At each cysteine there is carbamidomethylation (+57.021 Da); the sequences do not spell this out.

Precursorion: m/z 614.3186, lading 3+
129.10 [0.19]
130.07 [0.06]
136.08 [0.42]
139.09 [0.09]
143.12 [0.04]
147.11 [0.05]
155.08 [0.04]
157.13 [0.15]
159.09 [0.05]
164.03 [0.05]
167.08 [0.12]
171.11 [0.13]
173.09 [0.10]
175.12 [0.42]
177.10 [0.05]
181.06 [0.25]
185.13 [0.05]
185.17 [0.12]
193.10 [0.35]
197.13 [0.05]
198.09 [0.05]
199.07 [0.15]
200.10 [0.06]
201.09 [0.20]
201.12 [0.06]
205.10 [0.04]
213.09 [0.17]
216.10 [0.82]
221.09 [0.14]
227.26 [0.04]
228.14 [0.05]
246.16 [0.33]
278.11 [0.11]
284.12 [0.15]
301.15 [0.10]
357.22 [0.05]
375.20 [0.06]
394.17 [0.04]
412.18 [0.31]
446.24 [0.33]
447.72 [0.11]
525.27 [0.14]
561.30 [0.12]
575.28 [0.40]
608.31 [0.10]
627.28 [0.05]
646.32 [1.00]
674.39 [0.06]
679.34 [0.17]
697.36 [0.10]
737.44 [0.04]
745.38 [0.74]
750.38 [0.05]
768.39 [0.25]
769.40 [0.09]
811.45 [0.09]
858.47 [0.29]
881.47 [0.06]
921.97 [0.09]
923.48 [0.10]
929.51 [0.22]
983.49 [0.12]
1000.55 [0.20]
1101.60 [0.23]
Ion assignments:
- 175.12: y1
- 246.16: y2
- 375.20: y3
- 446.24: y4
- 575.28: y5
- 646.32: y6
- 745.38: y7
- 858.47: y8
- 929.51: y9
- 1000.55: y10
- 1101.60: y11
- 216.10: b2
- 627.28: b6
- 983.49: b10
- 198.09: b2-H2O
- 199.07: b2-NH3
- 143.12: int. VA-CO
- 155.08: int. TA-H2O
- 157.13: int. AI-CO
- 171.11: int. VA
- 173.09: int. TA
- 185.13: int. AI
- 200.10: int. AQ
- 201.09: int. AE
- 213.09: int. PD
- 284.12: int. PDA
- 357.22: int. LTAA
- 412.18: int. QPDA
- 525.27: int. PDAQL
Ranking:
* SQPDAQLTAAIVAEAEAR - firm
Modifications: none
Chemical formula: C77H129N23O29
Theoretical neutral mass: 1839.9327 Da
Error: +0.7 ppm
Explained intensity: 64%
Bonds covered: 13 of 17
Source protein: 5-aminovalerate transaminase (Pden_4414, A1BAD4)
Position in protein: 364-381
Species: Paracoccus denitrificans
Neutral mass: 1839.934 Da
Order not shown by the fragments: S1-Q2, P3-Q6
Likely interfering peptide: GYGFIAPDDGGKDVFVHISAVER (4+, m/z 613.06): b2 221.09, b3 278.11, y5 561.30, y6 674.39, y7 811.45

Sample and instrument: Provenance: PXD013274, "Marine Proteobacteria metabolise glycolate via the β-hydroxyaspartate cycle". Source organism: Paracoccus denitrificans PD1222. Mid-exponential cells in minimal medium with succinate or glycolate; SDS lysis with heat and sonication, TCEP reduction, iodoacetamide alkylation, SP3 cleanup, trypsin digestion, C18 desalting; LC-MS/MS on Q Exactive. Sample details: strain: PD1222; material: cells; time: mid-exponential phase; extract: SDS lysate, tryptic peptides (SP3). The protein sample was treated with trypsin for digestion. The peptides were measured on Q Exactive.